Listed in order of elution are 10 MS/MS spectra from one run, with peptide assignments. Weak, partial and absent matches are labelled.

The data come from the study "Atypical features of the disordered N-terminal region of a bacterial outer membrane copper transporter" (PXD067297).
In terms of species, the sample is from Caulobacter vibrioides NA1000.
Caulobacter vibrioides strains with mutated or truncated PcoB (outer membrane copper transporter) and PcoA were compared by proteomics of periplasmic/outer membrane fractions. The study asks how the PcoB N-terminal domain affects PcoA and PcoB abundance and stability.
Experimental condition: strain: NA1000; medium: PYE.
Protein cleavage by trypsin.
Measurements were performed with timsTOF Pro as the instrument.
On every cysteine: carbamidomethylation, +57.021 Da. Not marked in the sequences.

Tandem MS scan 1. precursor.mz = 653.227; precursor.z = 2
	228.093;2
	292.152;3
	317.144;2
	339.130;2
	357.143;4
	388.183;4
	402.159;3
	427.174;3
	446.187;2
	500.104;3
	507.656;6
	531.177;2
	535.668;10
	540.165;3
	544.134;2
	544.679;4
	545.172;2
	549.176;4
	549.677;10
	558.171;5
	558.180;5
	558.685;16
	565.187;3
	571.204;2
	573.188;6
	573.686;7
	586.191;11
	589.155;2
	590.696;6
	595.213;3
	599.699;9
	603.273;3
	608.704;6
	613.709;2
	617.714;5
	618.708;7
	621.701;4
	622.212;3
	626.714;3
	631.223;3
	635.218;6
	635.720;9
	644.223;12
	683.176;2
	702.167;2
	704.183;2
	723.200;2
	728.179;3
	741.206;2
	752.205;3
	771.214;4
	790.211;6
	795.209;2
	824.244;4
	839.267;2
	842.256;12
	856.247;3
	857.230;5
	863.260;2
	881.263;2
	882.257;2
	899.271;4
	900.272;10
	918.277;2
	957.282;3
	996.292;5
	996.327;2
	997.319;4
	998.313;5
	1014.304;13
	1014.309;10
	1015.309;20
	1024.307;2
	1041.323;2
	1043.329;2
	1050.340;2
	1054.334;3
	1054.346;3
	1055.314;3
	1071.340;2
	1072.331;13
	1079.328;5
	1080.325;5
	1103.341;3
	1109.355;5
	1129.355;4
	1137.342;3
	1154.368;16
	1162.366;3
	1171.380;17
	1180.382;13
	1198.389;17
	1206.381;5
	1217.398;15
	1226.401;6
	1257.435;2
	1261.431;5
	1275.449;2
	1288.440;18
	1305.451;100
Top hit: ASSAAQSDAGDTTA with an iron(III) ion in place of three protons (+52.911 Da) (unlocalised)
Est. probability: 90%
Lower-ranked matches: none
Assignments: 292.152 y3 | 790.211 y8 | 918.277 y9 | 317.144 b4 | 388.183 b5 | 603.273 b7 | 771.214 b8 | 842.256 b9 | 899.271 b10 | 1014.304 b11 | 446.187 y5-18 | 900.272 y9-18 | 1043.329 y11-17 | 1129.355 y12-18 | 1217.398 y13-17 | 824.244 b9-18 | 881.263 b10-18 | 882.257 b10-17 | 996.292 b11-18 | 1198.389 b13-18 | 644.223 p-18^2 | 1305.451 p

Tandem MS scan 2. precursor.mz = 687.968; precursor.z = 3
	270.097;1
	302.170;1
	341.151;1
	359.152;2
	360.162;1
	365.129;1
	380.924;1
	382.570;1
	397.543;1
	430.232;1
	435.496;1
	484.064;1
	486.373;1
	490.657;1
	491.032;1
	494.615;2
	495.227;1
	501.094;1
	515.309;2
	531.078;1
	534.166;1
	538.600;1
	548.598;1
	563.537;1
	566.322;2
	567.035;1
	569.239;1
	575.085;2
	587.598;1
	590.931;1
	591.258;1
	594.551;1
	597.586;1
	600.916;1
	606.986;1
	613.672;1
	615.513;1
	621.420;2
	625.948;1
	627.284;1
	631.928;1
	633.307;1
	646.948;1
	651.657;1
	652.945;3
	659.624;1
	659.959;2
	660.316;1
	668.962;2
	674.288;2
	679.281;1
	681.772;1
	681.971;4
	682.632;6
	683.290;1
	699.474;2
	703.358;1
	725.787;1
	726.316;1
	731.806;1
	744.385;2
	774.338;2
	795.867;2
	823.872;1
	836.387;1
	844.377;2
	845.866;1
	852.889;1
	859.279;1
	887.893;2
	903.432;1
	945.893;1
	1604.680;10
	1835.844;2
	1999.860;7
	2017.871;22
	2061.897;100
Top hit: ADTAVGATTEPEHGGDPSRR plus a calcium ion in place of two protons (+37.947 Da), site not determined
Est. probability: 40%
Lower-ranked matches: another sequence or form - 60%
Assignments: 515.309 y4 | 744.385 y7 | 774.338 y14^2 | 1604.680 y15 | 887.893 y17^2 | 625.948 y18^3 | 359.152 b4 | 341.151 b4-18 | 679.281 b14-18^2 | 681.971 p-18^3 | 2061.897 p

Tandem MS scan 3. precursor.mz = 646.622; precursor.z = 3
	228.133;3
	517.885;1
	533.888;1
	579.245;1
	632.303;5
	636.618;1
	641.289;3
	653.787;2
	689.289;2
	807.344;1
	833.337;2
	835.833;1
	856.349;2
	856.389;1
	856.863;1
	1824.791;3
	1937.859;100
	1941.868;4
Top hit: LNVYASAEYEKNDEVR and a calcium ion in place of two protons (+37.947 Da), position not fixed by the fragments
Est. probability: 40%
Lower-ranked matches: another sequence or form - 60%
Assignments: 632.303 y5 | 689.289 y11^2 | 1824.791 y15 | 228.133 b2 | 653.787 b11^2 | 1937.859 p

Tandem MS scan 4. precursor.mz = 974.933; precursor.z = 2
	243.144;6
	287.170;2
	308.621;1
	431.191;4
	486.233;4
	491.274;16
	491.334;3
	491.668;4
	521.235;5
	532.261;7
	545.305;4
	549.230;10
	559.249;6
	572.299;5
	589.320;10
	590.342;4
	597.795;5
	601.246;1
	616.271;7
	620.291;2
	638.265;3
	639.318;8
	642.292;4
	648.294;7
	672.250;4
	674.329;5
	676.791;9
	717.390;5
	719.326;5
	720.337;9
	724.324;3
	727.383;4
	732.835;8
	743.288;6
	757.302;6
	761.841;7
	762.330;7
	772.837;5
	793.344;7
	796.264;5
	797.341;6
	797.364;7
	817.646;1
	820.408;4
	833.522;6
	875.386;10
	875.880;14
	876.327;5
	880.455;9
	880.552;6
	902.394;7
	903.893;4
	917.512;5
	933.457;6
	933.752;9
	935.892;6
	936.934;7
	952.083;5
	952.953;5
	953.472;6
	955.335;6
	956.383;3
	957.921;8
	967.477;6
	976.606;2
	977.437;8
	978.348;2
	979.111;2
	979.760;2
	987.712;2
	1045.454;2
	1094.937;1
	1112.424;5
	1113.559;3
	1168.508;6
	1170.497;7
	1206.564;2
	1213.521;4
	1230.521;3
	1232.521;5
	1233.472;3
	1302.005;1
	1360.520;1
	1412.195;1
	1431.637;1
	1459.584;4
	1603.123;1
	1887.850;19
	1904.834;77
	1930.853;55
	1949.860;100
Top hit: AAVDAGYAPNDYQVGQTGK and an aluminium ion in place of three protons (+23.958 Da), position not fixed by the fragments
Est. probability: 40%
Lower-ranked matches: another sequence or form - 60%
Assignments: 589.320 y6 | 717.390 y7 | 880.455 y8 | 1230.521 y11 | 732.835 y13^2 | 903.893 y17^2 | 648.294 b7 | 719.326 b8 | 1360.520 b13 | 1459.584 b14 | 287.170 y3-18 | 572.299 y6-17 | 1213.521 y11-17 | 642.292 y12-18^2

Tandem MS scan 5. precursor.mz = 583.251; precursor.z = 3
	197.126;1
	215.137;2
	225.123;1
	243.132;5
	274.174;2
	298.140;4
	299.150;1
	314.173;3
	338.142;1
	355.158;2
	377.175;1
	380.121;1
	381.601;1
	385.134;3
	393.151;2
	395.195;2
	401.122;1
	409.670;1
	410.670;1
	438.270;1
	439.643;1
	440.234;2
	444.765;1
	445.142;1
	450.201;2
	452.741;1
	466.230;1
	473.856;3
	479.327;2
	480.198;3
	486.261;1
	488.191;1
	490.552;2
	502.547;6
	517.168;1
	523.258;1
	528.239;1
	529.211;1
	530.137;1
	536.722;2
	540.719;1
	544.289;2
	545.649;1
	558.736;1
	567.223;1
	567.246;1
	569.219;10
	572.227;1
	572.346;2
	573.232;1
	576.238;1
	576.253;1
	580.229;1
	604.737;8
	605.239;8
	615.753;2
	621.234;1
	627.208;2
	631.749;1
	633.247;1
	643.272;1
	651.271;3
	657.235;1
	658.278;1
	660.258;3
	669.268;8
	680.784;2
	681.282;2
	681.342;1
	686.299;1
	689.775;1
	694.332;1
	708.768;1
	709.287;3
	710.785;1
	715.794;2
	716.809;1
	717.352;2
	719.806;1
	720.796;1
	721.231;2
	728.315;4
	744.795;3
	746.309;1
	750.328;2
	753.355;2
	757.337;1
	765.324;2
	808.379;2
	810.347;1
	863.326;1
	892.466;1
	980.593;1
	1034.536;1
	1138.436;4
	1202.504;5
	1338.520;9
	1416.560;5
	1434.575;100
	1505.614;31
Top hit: no reliable match

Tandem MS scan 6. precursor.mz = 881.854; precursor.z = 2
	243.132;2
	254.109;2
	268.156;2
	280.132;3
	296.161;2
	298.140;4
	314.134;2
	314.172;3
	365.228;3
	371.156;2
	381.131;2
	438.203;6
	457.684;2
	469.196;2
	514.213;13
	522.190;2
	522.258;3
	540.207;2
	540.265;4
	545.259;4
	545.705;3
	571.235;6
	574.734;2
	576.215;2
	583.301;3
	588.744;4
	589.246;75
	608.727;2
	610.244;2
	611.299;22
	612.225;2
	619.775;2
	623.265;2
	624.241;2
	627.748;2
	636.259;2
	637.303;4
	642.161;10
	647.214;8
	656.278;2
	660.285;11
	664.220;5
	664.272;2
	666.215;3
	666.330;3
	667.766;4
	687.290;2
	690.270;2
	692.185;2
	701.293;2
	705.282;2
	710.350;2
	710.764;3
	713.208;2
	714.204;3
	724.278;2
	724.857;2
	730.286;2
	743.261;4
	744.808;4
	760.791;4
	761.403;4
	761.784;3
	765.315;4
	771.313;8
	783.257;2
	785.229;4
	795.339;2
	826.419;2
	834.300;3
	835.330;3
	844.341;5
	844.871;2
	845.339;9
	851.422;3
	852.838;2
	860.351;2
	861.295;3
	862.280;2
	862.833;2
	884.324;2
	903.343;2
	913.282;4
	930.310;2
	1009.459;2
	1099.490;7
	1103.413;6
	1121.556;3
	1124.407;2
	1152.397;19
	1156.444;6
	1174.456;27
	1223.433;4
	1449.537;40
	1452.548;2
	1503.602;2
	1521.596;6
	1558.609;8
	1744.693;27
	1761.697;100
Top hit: ELAPEAPAAEAAPESAEG plus an iron(III) ion in place of three protons (+52.911 Da), site not determined
Est. probability: 40%
Lower-ranked matches: another sequence or form - 60%
Assignments: 589.246 y6 | 660.285 y7 | 913.282 y9 | 1152.397 y12 | 1223.433 y13 | 1449.537 y15 | 243.132 b2 | 314.172 b3 | 540.265 b5 | 611.299 b6 | 1103.413 b11 | 1174.456 b12 | 1558.609 b16 | 571.235 y6-18 | 296.161 b3-18 | 522.258 b5-18 | 1156.444 b12-18 | 298.140 int APE | 314.134 int PES | 514.213 int PESAE

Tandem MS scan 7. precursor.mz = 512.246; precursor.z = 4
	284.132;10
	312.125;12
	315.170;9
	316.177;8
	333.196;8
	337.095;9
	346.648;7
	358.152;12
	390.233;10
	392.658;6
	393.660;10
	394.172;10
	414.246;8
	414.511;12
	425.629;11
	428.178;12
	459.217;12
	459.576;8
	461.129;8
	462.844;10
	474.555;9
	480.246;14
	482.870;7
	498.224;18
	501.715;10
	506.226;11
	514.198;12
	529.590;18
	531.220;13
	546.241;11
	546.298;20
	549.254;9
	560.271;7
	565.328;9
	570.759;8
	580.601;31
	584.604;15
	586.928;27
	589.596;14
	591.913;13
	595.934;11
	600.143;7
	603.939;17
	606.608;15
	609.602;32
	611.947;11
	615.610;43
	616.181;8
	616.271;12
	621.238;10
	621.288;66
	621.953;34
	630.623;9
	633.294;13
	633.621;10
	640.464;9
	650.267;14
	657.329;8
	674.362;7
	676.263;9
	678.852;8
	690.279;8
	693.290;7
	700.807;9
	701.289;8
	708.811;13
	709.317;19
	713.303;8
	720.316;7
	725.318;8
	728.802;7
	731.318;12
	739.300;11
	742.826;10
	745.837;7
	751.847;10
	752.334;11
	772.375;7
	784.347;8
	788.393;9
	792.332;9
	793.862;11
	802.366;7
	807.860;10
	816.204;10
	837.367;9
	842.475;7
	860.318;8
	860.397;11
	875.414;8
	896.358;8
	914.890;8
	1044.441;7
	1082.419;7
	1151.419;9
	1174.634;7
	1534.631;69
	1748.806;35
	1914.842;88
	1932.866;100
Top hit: LANGSIDYVVSTNQNVASR with a calcium ion in place of two protons (+37.947 Da) (unlocalised)
Est. probability: 40%
Lower-ranked matches: another sequence or form - 60%
Assignments: 546.298 y5 | 674.362 y6 | 788.393 y7 | 1174.634 y11 | 745.837 y13^2 | 802.366 y14^2 | 1932.866 y18 | 414.246 y4-18 | 657.329 y6-17 | 793.862 y14-17^2 | 837.367 y15-17^2 | 1914.842 y18-18

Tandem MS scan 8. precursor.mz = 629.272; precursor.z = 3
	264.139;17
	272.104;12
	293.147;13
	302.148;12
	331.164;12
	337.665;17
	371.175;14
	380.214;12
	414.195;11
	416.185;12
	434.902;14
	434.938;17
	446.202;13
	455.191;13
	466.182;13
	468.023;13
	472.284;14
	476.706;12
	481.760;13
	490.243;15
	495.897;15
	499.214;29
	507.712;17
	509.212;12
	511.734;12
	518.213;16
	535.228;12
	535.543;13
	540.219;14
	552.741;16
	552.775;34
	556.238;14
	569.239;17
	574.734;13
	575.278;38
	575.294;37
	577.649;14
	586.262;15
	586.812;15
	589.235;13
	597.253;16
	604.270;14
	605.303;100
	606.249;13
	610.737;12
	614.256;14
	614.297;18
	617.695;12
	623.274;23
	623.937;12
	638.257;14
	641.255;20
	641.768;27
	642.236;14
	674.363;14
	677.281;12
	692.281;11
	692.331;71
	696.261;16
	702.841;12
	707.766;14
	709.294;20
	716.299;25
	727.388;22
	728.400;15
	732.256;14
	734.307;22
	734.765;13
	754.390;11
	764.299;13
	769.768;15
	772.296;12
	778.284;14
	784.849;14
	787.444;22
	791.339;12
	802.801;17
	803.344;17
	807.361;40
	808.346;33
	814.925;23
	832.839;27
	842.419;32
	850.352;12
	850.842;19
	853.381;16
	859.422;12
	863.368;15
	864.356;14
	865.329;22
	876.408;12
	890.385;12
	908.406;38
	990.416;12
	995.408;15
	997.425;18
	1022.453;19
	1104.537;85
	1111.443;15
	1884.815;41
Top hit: unidentified

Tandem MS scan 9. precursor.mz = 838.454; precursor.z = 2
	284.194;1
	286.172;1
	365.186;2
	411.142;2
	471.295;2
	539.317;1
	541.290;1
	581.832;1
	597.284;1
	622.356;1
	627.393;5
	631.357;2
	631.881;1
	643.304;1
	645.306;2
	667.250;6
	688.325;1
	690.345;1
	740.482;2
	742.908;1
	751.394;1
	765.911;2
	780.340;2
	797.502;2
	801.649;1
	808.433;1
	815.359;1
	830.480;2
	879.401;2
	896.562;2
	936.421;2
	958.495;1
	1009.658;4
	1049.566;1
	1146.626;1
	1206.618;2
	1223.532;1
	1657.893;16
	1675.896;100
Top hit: VGEEVEIVGIRPVQK with an aluminium ion in place of three protons (+23.958 Da); the site is not settled
Est. probability: 90%
Lower-ranked matches: none
Assignments: 471.295 y4 | 627.393 y5 | 740.482 y6 | 797.502 y7 | 896.562 y8 | 1009.658 y9 | 581.832 y10^2 | 631.357 y11^2 | 667.250 b6 | 780.340 b7 | 879.401 b8 | 936.421 b9 | 622.356 y11-18^2 | 751.394 y13-18^2 | 1675.896 p

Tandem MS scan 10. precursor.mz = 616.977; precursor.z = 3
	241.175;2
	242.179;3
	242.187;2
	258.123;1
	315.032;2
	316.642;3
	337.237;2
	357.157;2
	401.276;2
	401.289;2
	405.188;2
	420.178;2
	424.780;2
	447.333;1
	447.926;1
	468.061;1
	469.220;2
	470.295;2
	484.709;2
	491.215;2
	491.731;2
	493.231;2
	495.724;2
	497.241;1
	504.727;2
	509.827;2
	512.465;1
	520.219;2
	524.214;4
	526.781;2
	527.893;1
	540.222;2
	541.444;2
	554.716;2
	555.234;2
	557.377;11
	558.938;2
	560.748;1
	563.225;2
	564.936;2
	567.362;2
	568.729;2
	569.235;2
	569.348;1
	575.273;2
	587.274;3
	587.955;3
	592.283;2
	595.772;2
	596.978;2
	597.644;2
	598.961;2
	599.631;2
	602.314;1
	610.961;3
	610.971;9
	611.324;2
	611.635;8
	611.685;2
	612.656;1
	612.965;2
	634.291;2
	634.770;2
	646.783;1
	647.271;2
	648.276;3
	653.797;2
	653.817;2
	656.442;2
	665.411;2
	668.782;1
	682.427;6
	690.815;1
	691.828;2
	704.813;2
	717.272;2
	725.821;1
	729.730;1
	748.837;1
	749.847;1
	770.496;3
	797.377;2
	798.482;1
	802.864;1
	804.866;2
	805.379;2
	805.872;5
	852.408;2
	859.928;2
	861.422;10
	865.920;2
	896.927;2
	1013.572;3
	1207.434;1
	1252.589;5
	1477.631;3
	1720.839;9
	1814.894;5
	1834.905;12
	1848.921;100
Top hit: KLLDQGQAGDNVGVLLR and an iron(III) ion in place of three protons (+52.911 Da), position not fixed by the fragments
Est. probability: 35%
Lower-ranked matches: another sequence or form - 65%
Assignments: 401.289 y3 | 557.377 y5 | 656.442 y6 | 770.496 y7 | 1720.839 y16 | 242.187 b2 | 470.295 b4 | 540.222 b10^2 | 646.783 b12^2 | 1477.631 y14-17 | 852.408 y16-17^2 | 610.971 p-18^3 | 1848.921 p